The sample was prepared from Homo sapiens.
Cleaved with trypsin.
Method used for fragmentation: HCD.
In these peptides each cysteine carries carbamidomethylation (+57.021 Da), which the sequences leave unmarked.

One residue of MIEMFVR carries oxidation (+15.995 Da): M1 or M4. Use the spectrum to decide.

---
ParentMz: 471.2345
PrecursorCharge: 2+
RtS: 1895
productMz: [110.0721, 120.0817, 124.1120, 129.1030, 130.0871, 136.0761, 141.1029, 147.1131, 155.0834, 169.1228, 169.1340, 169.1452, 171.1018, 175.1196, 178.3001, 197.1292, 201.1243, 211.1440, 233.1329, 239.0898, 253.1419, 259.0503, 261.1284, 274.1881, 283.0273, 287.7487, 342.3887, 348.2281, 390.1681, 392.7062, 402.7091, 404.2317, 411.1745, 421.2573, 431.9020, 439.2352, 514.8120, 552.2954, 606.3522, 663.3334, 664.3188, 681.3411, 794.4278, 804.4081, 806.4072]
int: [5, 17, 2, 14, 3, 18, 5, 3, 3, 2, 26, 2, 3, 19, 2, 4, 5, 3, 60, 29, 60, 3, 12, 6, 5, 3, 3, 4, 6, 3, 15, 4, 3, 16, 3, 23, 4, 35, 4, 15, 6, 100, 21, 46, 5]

The modification must be on M1, not on M4, to fit y4 at 552.2954, y5 at 681.3411 and y6 at 794.4278. The modification sits at M1, so the peptide is M(ox)IEMFVR.

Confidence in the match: very strong, 99%
Peaks accounted for:
- imm(F), 120.08
- y1, 175.12
- b2-CH4SO, 197.13
- a2, 233.13
- b2, 261.13
- y2, 274.19
- b3, 390.17
- y3-NH3, 404.23
- y3, 421.26
- prec-CH4SO++, 439.24
- y4, 552.30
- y5-H2O, 663.33
- y5-NH3, 664.32
- y5, 681.34
- y6, 794.43